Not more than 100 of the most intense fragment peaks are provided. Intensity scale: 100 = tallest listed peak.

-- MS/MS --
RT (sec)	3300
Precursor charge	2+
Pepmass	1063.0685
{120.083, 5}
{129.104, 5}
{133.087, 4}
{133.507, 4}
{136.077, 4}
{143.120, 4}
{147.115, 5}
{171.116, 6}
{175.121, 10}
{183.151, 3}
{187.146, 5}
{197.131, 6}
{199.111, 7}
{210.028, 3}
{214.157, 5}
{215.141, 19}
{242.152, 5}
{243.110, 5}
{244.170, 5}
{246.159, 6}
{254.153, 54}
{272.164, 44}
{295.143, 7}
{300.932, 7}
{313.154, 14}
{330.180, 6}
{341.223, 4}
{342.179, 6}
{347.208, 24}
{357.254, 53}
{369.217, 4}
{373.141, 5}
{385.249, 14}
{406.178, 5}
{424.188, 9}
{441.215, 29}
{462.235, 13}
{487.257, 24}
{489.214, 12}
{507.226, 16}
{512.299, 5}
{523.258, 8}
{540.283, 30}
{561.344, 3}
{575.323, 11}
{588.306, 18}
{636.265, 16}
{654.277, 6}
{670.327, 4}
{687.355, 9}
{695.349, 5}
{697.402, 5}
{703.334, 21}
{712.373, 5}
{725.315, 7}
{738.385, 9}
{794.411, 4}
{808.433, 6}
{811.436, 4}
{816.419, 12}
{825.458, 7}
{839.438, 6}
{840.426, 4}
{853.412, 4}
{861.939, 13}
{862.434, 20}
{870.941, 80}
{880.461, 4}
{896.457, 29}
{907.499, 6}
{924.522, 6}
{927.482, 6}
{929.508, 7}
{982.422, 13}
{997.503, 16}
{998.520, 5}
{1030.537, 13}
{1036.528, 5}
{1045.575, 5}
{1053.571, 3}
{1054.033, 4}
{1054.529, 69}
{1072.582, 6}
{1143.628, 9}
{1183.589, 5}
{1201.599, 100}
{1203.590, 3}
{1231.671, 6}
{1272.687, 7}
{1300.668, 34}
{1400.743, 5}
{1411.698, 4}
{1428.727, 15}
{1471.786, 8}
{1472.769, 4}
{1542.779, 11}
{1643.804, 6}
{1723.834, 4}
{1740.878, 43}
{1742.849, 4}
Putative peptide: ITGLPTNQVFGTGTYLDTAR
Posterior probability: 0.99
Monoisotopic mass: 2124.0851 Da; Mass error: +17.6 ppm; Share of listed intensity explained: 71%; From protein: L-lactate dehydrogenase (KII88_00340, A0AB35FX58); Species: Leuconostoc gelidum; Order taken from the database: I1-T2, P5-T6
Labelled peaks: Imm-F = 120.083; Imm-Y = 136.077; int GL-28 = 143.120; int GL = 171.116; y1 = 175.121; a2 = 187.146; b2-18 = 197.131; int PT = 199.111; b2 = 215.141; int NQ = 243.110; a3 = 244.170; y2 = 246.159; b3-18 = 254.153; b3 = 272.164; int PTN-18 = 295.143; int PTN = 313.154; y3-17 = 330.180; int NQV = 342.179; y3 = 347.208; a4 = 357.254; int TGLP = 369.217; b4 = 385.249; int PTNQ = 441.215; y4 = 462.235; int PTNQV = 540.283; y5 = 575.323; int PTNQVF = 687.355; b7 = 697.402; y6 = 738.385; b8-17 = 808.433; b8 = 825.458; y7 = 839.438; y16-18^2 = 861.939; y16-17^2 = 862.434; y16^2 = 870.941; y8 = 896.457; b9-17 = 907.499; b9 = 924.522; y17^2 = 927.482; y9 = 997.503; y10 = 1054.529; y11-18 = 1183.589; y11 = 1201.599; y12 = 1300.668; y13-17 = 1411.698; y13 = 1428.727; y14 = 1542.779; y16-17 = 1723.834; y16 = 1740.878

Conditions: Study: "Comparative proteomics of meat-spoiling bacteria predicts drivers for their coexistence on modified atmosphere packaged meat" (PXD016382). The sample: material: bacterial cells; medium: meat simulation medium; time: exponential growth phase. Peptides were generated by digestion with trypsin. Fragmentation: HCD; instrument: Q Exactive HF-X.